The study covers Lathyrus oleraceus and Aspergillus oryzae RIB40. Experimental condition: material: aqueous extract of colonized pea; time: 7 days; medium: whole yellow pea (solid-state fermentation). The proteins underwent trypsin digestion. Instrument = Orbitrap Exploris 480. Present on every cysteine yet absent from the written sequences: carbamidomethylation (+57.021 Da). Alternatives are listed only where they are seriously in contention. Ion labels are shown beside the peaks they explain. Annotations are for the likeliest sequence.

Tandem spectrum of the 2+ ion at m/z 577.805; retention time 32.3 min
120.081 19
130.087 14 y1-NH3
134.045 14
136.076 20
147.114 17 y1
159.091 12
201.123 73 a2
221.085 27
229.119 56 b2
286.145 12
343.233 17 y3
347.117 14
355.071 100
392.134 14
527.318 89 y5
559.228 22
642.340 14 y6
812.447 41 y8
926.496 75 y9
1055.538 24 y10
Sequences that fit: {"VENGLDPSPVK": 0.99}
PTMs: none | Intensity explained: 62% | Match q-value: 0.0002 | Observed mass: 1153.595 Da